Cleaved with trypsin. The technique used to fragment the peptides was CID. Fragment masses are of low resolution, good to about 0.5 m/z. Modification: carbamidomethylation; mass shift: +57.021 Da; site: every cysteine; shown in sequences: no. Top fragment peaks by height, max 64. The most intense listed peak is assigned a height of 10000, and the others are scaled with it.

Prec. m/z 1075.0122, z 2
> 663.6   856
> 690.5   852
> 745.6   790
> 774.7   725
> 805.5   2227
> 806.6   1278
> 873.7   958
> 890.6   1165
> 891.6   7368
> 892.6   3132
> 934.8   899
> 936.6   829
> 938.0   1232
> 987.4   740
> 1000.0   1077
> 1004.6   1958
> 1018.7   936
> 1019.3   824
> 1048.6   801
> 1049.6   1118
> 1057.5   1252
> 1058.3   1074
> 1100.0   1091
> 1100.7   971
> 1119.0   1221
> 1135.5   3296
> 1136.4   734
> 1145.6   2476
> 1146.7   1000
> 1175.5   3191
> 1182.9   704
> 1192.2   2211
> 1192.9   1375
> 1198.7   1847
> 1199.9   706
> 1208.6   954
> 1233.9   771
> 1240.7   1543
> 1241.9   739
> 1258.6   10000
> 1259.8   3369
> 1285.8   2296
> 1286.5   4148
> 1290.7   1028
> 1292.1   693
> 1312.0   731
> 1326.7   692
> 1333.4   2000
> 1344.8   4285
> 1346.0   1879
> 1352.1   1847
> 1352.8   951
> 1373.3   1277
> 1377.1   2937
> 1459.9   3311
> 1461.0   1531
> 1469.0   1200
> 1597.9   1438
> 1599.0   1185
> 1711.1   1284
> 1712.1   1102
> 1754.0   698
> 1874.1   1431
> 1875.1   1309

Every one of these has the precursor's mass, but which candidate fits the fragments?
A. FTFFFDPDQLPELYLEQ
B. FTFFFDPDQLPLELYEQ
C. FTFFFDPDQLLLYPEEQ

Candidate B.

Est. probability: 99%
Marked peaks: 690.5: b5, 805.5: b6, 806.6: b6 iso1, 891.6: y7, 892.6: y7 iso1, 1004.6: y8, 1145.6: b9, 1146.7: b9 iso1, 1240.7: b10-H2O, 1241.9: b10-H2O iso1, 1258.6: b10, 1259.8: b10 iso1, 1326.7: y11-H2O, 1344.8: y11, 1459.9: y12, 1461.0: y12 iso1, 1469.0: b12, 1597.9: b13, 1599.0: b13 iso1, 1754.0: y14, 1874.1: b15, 1875.1: b15 iso1